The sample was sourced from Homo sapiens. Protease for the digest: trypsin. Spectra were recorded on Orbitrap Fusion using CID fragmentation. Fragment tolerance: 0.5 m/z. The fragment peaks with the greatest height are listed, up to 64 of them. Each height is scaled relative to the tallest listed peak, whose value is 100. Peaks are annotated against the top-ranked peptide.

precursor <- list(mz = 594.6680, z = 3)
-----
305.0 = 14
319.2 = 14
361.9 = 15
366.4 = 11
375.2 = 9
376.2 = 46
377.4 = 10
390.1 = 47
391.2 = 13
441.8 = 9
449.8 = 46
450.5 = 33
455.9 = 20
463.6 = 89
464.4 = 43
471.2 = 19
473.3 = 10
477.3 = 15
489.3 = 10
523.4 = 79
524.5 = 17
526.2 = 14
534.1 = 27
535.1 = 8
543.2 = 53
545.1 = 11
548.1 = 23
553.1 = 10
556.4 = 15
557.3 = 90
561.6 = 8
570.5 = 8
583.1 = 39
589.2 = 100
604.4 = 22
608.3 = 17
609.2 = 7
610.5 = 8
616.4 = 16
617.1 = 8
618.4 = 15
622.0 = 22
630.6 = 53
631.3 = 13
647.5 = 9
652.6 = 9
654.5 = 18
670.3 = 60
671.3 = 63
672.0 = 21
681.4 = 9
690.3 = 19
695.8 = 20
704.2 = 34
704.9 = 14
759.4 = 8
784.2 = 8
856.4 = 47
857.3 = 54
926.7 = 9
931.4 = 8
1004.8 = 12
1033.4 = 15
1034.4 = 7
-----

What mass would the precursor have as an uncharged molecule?
1780.982 Da. Working: subtract the proton mass 1.00728 from the m/z, then multiply by 3.

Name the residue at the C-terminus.
That is lysine (K).

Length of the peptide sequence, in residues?
It contains 11 residues.

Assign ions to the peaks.
376.2 = y1 +K(tmt); 523.4 = y2 +F; 670.3 = y3 +F; 856.4 = y4 +W; 608.3 = b4; 361.9 = b5^2+ +N; 390.1 = b6^2+ +G; 463.6 = b7^2+ +F; 557.3 = b8^2+ +W; 630.6 = b9^2+ +F; 704.2 = b10^2+ +F; 471.2 = b3 or y9^3+; 524.5 = y2 13C; 609.2 = b4 13C

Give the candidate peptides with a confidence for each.
(tmt)-AAVHNGFWFFK(tmt) - very high, 99%